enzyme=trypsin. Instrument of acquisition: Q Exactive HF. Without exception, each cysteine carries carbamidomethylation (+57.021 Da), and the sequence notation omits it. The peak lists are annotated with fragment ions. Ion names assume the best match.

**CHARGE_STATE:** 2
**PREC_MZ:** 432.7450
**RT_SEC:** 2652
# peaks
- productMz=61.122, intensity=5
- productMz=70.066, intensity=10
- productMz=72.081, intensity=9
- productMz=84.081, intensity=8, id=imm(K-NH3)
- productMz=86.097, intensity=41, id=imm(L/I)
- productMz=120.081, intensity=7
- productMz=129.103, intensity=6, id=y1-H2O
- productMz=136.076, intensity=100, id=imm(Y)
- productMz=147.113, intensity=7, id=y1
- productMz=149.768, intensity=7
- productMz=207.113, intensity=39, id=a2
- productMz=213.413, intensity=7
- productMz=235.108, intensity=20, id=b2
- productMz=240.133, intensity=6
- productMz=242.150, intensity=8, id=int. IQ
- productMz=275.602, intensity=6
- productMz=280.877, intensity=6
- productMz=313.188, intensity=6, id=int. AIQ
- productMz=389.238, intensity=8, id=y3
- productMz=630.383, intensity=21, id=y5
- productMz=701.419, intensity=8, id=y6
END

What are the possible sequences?
- YAIQIEK: very likely

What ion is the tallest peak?
Peak m/z 136.076 -> imm(Y): the immonium ion of tyrosine.

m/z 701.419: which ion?
The peak at m/z 701.419 is the ion y6, which here means the last 6 residues (AIQIEK), charge 1+.

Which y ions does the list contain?
y1, y3, y5 and y6.

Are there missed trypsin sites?
Missed cleavages: none.